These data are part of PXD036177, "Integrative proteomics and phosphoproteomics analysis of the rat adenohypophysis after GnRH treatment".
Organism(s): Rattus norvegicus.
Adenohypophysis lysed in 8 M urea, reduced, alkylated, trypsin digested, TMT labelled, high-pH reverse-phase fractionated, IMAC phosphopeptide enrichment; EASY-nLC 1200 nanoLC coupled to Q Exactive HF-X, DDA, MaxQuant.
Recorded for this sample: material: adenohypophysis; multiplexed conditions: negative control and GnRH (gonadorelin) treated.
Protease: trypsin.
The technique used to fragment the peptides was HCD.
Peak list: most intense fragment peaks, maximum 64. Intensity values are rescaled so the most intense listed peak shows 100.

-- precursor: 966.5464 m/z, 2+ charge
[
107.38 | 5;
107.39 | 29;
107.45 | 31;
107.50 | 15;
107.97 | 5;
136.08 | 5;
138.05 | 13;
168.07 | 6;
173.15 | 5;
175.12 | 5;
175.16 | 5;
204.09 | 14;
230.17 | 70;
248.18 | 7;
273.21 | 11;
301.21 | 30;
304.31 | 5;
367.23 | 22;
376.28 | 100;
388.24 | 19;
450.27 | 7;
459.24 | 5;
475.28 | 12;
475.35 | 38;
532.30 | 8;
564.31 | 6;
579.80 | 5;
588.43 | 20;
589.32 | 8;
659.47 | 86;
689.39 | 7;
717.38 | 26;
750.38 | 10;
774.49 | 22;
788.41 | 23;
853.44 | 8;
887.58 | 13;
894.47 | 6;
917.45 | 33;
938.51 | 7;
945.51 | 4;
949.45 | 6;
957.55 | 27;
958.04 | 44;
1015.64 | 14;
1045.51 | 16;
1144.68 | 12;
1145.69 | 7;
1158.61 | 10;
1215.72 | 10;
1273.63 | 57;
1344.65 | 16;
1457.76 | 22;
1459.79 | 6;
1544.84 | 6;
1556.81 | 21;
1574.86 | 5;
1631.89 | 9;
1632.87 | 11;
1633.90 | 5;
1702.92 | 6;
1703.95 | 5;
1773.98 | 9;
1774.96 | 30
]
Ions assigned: y1 +K[TMT6plex] 376.28; y2 +V 475.35; y3 +L 588.43; y4 +A 659.47; y5 +D 774.49; y6 +L 887.58; y7 +Q 1015.64; y8 +E 1144.68; y9 +A 1215.72; y13 1544.84; y14 +S 1631.89; b1 +[TMT6plex]-A 301.21; b2 +S 388.24; b3 +S 475.28; b4 +G 532.30; b5 +G 589.32; b6 +Q 717.38; b7 +A 788.41; b8 +E 917.45; b9 +Q 1045.51; b10 +L 1158.61; b11 +D 1273.63; b12 +A 1344.65; b13 +L 1457.76; b14 +V 1556.81; a1 273.21; p-H2O^2 957.55; p-NH3^2 958.04; intact tag 230.17
Sequences that fit: {"[TMT6plex]-ASSGGQAEQLDALVK[TMT6plex]": "99%"}
Modified residues: a TMT 6/10/11-plex tag on the N-terminus and a TMT 6/10/11-plex tag on K15
Chemical formula: C77[13C]8H144N20[15N]2O28
Explained intensity: 71%
Cleavages seen: 14 of 14
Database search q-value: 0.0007
Protein match: Glutaredoxin-related protein 5, mitochondrial (Glrx5, D4ADD7)
Cleavage: one end was not made by the enzyme
Order taken from the database: none